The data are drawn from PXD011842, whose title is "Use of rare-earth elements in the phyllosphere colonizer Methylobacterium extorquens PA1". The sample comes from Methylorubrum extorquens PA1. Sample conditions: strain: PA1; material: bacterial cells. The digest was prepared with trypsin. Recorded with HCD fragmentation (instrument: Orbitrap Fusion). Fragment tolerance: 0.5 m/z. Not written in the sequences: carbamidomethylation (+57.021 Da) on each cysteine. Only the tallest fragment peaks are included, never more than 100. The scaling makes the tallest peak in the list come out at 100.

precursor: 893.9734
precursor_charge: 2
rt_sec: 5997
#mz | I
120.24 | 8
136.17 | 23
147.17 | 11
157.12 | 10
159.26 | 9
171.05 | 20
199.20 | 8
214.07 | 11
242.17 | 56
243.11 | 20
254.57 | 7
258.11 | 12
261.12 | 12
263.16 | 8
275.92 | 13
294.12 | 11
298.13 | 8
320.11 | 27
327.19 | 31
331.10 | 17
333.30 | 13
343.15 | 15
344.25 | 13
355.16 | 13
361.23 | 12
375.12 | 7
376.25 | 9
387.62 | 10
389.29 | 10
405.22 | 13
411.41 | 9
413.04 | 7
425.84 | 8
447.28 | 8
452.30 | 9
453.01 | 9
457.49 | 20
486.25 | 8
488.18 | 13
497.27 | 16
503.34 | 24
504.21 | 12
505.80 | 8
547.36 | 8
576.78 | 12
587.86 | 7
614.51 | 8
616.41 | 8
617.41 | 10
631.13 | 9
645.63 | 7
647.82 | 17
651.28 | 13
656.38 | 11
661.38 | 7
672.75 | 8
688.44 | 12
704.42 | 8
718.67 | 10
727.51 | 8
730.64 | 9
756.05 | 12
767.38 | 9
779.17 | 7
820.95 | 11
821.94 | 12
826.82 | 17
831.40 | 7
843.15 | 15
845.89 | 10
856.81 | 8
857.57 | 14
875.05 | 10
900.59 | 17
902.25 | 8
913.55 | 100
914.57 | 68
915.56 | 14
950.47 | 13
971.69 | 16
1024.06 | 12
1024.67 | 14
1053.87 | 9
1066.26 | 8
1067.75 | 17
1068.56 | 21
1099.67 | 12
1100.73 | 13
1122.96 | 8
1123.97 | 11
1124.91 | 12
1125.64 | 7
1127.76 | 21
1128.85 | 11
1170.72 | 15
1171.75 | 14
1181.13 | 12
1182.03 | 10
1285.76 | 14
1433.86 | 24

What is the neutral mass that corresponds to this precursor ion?
Mass (neutral) 1785.932 Da, computed as (m/z − 1.00728) × 2.

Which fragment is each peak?
147.17 -> y1 +K, 333.30 -> y3 +GE, 503.34 -> y5 +GL, 616.41 -> y6 +I, 913.55 -> y9 +PEA, 457.49 -> y9(2+), 1099.67 -> y10 +W, 1170.72 -> y11 +A, 1285.76 -> y12 +D, 171.05 -> b2 +IG, 242.17 -> b3 +A, 355.16 -> b4 +L, 617.41 -> b6 +FD, 688.44 -> b7 +A, 971.69 -> b9 +WP, 1100.73 -> b10 +E, 214.07 -> a3, 327.19 -> a4, 120.24 -> imm. F, 159.26 -> imm. W, 914.57 -> y9 M+1

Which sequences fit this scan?
  IGALFDAWPEAIGLGEK 0.99